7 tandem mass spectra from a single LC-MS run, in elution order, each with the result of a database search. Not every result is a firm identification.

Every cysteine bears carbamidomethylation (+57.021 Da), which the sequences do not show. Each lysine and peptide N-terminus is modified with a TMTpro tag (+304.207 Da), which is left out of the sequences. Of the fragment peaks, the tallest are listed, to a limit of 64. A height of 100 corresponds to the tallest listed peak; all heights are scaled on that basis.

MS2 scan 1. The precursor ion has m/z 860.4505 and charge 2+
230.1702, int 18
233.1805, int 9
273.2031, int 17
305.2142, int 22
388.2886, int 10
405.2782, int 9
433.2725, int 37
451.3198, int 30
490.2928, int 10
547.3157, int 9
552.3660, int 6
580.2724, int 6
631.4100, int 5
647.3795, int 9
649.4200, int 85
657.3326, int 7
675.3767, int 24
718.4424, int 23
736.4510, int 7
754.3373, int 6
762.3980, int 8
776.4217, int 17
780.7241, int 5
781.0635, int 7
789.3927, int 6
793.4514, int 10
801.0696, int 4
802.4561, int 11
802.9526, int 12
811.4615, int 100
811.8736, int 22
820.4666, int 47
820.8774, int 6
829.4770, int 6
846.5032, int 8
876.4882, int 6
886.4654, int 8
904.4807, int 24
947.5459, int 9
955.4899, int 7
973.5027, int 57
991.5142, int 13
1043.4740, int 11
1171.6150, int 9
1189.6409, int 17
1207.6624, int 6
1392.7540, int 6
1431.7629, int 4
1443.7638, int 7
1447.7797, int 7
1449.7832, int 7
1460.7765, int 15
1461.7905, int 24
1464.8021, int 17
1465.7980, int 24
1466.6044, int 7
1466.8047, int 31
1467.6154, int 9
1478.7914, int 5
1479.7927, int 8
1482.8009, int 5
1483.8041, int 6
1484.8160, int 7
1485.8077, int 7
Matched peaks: 451.3198: y1 +K; 552.3660: y2 +T; 649.4200: y3 +P; 433.2725: b1 +Q; 490.2928: b2 +G; 547.3157: b3 +G; 675.3767: b4 +Q; 776.4217: b5 +T; 904.4807: b6 +Q; 631.4100: y3-18; 718.4424: y4-98; 846.5032: y5-98; 947.5459: y6-98; 1189.6409: y9-98; 886.4654: b6-18; 973.5027: b7-98; 405.2782: a1; 647.3795: a4; 876.4882: a6; 811.4615: p-98^2+; 305.2142: whole tag
Peptide: QGGQTQS[Phospho]PTK (confidence 0.99)
Elemental formula: C57[13C]14H121N16[15N]4O26P; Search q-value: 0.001; Taxon: Homo sapiens

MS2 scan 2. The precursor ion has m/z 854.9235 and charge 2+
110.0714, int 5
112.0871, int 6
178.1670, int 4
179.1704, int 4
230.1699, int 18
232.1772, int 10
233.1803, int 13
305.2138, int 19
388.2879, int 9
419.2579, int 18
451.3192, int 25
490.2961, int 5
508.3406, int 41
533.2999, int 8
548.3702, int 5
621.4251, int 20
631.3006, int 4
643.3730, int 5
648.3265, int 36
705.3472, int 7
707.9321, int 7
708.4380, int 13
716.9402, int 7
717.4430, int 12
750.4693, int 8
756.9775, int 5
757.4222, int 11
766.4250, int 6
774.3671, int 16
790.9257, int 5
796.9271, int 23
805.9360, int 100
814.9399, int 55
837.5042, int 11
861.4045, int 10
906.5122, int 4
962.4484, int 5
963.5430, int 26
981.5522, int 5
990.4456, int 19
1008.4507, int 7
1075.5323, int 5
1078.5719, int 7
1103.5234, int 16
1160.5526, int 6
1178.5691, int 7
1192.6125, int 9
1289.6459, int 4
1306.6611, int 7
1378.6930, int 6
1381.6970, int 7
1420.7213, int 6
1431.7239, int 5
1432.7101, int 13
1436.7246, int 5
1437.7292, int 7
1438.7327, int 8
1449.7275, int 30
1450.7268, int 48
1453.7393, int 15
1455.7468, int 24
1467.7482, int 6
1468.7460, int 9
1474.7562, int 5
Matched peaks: 451.3192: y1 +K; 508.3406: y2 +G; 621.4251: y3 +I; 750.4693: y4 +E; 837.5042: y5 +S; 419.2579: b1 +N; 533.2999: b2 +N; 648.3265: b3 +D; 705.3472: b4 +G; 906.5122: y6-98; 963.5430: y7-98; 1078.5719: y8-98; 1192.6125: y9-98; 631.3006: b3-17; 774.3671: b5-98; 861.4045: b6-98; 990.4456: b7-98; 1103.5234: b8-98; 1160.5526: b9-98; 805.9360: p-98^2+; 305.2138: whole tag
Peptide: NNDGS[Phospho]SEIGK (confidence 0.95)
Elemental formula: C55[13C]14H116N15[15N]4O28P; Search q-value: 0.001; Taxon: Homo sapiens

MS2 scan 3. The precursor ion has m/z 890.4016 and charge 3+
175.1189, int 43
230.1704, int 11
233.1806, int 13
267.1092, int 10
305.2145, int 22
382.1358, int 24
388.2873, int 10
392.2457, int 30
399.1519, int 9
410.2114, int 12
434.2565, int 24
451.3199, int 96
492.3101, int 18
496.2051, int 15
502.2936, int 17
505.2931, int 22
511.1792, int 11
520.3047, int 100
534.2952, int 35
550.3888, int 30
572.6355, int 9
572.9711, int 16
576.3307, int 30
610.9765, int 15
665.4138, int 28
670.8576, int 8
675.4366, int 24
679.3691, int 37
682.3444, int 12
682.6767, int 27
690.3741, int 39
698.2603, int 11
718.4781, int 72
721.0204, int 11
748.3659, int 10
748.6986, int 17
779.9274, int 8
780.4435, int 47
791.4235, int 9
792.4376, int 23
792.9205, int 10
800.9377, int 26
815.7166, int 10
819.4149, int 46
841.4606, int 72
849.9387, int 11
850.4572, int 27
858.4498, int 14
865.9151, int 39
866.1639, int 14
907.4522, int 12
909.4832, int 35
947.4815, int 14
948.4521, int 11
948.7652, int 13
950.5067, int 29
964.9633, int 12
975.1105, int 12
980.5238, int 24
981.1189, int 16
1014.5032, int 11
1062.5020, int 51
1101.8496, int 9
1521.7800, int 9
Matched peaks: 451.3199: y1 +K; 550.3888: y2 +V; 665.4138: y3 +D; 780.4435: y4 +D; 909.4832: y5 +E; 980.5238: y6 +A; 434.2565: b1 +E; 505.2931: b2 +A; 576.3307: b3 +A; 690.3741: b4 +N; 819.4149: b5 +E; 947.4815: b7 +AG; 1062.5020: b8 +D; 791.4235: a5; 305.2145: whole tag
Peptide: EAANEAGDSS[Phospho]QDEAEDDVK picked at isotope +1 (confidence 0.70); alternatively EAANEAGDS[Phospho]SQDEAEDDVK picked at isotope +1 (confidence 0.30)
Taxon: Homo sapiens

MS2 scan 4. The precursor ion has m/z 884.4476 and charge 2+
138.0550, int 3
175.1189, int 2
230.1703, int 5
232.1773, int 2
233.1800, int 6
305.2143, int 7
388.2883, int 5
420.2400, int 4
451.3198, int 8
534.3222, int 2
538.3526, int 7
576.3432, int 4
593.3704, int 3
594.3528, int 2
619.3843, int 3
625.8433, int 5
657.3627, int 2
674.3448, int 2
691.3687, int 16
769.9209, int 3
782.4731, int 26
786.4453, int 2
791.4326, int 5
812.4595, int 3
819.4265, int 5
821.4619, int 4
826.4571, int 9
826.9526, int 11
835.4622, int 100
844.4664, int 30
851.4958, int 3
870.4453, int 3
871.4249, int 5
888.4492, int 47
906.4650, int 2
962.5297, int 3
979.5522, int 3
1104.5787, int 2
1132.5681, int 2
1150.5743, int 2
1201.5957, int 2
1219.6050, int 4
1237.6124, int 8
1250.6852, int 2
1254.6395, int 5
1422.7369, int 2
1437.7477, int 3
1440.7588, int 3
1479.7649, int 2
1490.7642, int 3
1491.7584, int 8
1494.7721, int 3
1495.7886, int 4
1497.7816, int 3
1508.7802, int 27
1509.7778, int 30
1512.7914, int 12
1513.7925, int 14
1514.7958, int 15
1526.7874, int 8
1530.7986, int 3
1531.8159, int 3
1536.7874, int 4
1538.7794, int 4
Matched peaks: 451.3198: y1 +K; 538.3526: y2 +S; 782.4731: y4 +PF; 420.2400: b1 +D; 576.3432: b2 +R; 691.3687: b3 +D; 819.4265: b4 +Q; 851.4958: y5-98; 979.5522: y6-98; 1250.6852: y8-98; 625.8433: y8-98^2+; 674.3448: b3-17; 888.4492: b5-98; 1132.5681: b7-98; 1219.6050: b8-98; 791.4326: a4; 835.4622: p-98^2+; 305.2143: whole tag
Peptide: DRDQS[Phospho]PFSK (confidence 0.99)
Elemental formula: C61[13C]14H121N16[15N]4O26P; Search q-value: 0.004; Taxon: Homo sapiens

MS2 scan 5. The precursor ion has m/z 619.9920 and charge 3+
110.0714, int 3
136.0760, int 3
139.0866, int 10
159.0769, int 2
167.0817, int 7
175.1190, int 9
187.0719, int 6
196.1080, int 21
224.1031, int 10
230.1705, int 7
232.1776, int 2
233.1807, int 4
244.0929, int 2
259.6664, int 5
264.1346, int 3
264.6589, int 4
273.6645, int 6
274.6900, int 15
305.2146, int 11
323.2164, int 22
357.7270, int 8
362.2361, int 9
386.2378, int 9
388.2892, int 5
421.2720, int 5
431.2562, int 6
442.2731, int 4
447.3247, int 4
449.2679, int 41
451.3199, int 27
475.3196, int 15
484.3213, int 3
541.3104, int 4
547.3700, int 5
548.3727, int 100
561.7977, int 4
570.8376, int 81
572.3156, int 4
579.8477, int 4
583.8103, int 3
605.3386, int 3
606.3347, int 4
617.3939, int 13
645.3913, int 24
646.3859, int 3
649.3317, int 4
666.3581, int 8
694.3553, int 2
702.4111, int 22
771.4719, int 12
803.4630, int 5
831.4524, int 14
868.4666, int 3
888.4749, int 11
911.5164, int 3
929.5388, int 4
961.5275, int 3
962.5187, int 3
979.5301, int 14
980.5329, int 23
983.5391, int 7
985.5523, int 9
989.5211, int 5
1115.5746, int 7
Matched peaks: 451.3199: y1 +K; 548.3727: y2 +P; 274.6900: y2^2+; 323.2164: y3^2+ +P; 362.2361: b1 +G; 449.2679: b2 +S; 645.3913: b4 +PV; 702.4111: b5 +G; 831.4524: b6 +E; 888.4749: b7 +G; 989.5211: b8 +T; 357.7270: y4-98^2+; 771.4719: y5-98; 386.2378: y5-98^2+; 929.5388: y7-98; 431.2562: b2-18; 1115.5746: b10-98; 421.2720: a2; 617.3939: a4; 803.4630: a6; 961.5275: a8; 159.0769: int(GT); 187.0719: int(GE); 244.0929: int(GEG); 305.2146: whole tag
Peptide: GSPVGEGTGS[Phospho]PPK (confidence 0.99)
Elemental formula: C65[13C]14H131N16[15N]4O28P; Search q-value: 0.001; Taxon: Homo sapiens

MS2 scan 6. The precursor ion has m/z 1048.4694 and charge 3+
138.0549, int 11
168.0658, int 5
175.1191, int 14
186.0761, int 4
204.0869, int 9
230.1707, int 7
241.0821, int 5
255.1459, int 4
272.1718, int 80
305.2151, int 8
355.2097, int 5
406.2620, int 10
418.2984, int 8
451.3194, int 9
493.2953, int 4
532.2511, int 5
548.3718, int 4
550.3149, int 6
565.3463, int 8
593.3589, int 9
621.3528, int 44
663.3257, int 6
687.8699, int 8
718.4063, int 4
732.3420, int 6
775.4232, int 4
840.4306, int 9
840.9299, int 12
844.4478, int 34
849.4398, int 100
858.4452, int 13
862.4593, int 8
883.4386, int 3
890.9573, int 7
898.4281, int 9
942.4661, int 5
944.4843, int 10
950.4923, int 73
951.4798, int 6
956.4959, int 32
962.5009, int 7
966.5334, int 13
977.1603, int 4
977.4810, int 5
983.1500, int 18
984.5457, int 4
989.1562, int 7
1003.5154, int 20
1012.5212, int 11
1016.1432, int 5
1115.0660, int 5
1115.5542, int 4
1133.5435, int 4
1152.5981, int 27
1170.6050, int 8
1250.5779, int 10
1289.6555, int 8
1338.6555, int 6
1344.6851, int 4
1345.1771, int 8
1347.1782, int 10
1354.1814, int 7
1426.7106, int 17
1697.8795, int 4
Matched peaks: 175.1191: y1 +R; 272.1718: y2 +P; 663.3257: y5 +PLT[Phospho]; 977.4810: y9; 898.4281: y16^2+; 406.2620: b1 +T; 493.2953: b2 +S; 550.3149: b3 +G; 621.3528: b4 +A; 718.4063: b5 +P; 775.4232: b6 +G; 255.1459: y2-17; 355.2097: y3-98; 565.3463: y5-98; 966.5334: y10-98; 687.8699: y13-98^2+; 1697.8795: y16-98; 849.4398: y16-98^2+; 844.4478: b7-98; 1250.5779: b10-98; 593.3589: a4; 732.3420: int(PPERHD); 305.2151: whole tag
Peptide: TSGAPGS[Phospho]PQT[Phospho]PPERHDSGGSLPLT[Phospho]PR (confidence 0.65)

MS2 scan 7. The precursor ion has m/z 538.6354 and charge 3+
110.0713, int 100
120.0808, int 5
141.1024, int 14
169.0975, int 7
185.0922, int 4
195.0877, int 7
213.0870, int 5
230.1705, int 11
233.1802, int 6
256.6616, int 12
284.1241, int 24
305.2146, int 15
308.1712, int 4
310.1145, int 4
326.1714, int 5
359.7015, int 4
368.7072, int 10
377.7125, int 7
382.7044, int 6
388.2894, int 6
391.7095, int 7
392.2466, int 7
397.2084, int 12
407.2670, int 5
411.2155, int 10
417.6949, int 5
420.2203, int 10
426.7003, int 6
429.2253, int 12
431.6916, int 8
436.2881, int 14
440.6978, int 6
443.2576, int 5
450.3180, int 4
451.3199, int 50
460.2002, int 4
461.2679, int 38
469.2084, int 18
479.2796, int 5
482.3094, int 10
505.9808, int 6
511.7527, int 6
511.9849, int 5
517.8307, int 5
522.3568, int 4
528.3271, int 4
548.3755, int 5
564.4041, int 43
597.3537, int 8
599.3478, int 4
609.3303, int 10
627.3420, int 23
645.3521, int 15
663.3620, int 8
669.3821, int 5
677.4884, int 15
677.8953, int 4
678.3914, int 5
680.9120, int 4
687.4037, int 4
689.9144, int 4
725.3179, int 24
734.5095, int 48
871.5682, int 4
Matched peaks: 451.3199: y1 +K; 564.4041: y2 +L; 677.4884: y3 +L; 734.5095: y4 +G; 871.5682: y5 +H; 436.2881: y5^2+; 528.3271: y7^2+ +PS; 392.2466: b1 +S; 440.6978: b5^2+; 469.2084: b6^2+ +G; 461.2679: b2-98; 645.3521: b4-98; 725.3179: b4-18; 391.7095: b5-98^2+; 431.6916: b5-18^2+; 420.2203: b6-98^2+; 460.2002: b6-18^2+; 505.9808: p-98^3+; 185.0922: int(PS); 195.0877: int(HG); 308.1712: int(HGL); 110.0713: immonium H; 305.2146: whole tag
Peptide: SS[Phospho]PSHGLLK (confidence 0.95)
Elemental formula: C56[13C]14H119N14[15N]4O22P; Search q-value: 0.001; Taxon: Homo sapiens

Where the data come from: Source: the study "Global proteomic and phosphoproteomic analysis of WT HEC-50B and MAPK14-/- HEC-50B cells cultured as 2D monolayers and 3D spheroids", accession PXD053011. Sample source (organism): Homo sapiens. Digestion of the proteins employed trypsin. The spectra come from Orbitrap Exploris 480, and fragmentation was by HCD.